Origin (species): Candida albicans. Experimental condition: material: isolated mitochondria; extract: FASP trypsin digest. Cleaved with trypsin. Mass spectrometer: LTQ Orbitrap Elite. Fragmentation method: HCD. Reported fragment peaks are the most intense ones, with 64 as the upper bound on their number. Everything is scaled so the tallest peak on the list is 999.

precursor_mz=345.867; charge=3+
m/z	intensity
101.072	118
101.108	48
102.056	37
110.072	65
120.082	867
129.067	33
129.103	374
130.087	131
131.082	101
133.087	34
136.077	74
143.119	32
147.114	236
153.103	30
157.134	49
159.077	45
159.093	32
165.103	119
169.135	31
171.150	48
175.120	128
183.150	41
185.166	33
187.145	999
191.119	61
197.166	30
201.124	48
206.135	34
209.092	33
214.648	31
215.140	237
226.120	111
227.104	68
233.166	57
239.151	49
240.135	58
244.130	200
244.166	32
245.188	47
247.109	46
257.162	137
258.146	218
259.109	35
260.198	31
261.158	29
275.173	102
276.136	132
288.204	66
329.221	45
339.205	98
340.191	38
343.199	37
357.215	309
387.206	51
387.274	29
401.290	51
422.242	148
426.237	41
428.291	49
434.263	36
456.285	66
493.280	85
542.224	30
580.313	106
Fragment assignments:
ion	m/z
y1	147.114
y2	275.173
y3	422.242
y4	493.280
y5	580.313
y6^2+	340.191
b2	244.130
b3	357.215
b4	456.285
y1-H2O	129.103
y1-NH3	130.087
y2-H2O	257.162
y2-NH3	258.146
b2-H2O	226.120
b2-NH3	227.104
b3-H2O	339.205
a1	101.108
a3	329.221
a4	428.291
internal SA-CO	131.082
internal SA	159.077
internal FQ	276.136
Q immonium	101.072
F immonium	120.082
Peptide call: KDIVSAFQK
Certainty: high
Modifications: none; Calculated mass: 1034.5760 Da; Intensity explained: 56%; Bonds covered: 7 of 8; Source protein: Meiotic sister chromatid recombination protein 1 (CAALFM_CR09140CA, A0A1D8PTW2); Residues: 396-404; Species: Candida albicans; Neutral mass: 1034.579 Da; Order taken from the database: K1-D2